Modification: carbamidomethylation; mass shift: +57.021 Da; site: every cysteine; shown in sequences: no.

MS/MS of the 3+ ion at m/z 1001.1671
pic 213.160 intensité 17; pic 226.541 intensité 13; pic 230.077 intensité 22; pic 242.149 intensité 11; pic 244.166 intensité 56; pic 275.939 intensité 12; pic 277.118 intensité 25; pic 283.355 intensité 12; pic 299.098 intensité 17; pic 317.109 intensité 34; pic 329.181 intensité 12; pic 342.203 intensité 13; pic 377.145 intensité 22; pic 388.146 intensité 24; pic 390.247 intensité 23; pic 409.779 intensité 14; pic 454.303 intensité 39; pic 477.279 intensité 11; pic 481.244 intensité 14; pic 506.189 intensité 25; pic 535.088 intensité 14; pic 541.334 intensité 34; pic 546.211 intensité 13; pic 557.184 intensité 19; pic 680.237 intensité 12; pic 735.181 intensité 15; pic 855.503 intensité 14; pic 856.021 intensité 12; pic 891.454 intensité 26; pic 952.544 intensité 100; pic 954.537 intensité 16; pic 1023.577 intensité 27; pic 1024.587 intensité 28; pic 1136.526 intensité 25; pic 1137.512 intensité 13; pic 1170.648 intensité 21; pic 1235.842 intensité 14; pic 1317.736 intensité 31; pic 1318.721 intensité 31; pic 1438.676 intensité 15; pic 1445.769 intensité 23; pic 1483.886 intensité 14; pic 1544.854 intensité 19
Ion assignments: 242.149 [int. LQ], 244.166 [y2+], 299.098 [b3-H2O+], 317.109 [b3+], 388.146 [b4+], 454.303 [y4+], 541.334 [y5+], 557.184 [b6-NH3+], 855.503 [y8+], 952.544 [y9+], 1023.577 [y10+], 1024.587 [y10+ isotope], 1170.648 [y11+], 1317.736 [y12+], 1445.769 [y13+], 1544.854 [y14+]
Interpretation: DSNAGELQVSDGHFVQFFAPSNLSPLPK (confidence 0.90)
Molecular formula: C135H201N35O43
Monoisotopic mass: 3000.4618 Da
Backbone bonds with an ion: 12 of 27
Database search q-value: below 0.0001
Protein: Inter-alpha-trypsin inhibitor heavy chain 2 (itih2, A0A8C4NZU9)
Precursor neutral mass: 3000.479 Da
Stretches of unproven order: D1-N3, G5-F14, S21-L23, P25-L26, P27-K28

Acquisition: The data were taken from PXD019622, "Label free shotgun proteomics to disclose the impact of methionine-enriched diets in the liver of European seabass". The material is from Dicentrarchus labrax. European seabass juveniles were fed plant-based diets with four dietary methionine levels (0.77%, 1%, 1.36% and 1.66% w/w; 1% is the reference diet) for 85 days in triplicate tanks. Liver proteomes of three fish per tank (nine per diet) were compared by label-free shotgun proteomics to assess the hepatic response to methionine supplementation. Sample details: material: liver; time: 85 days of feeding. Proteolytic enzyme: trypsin. These spectra were measured on Q Exactive.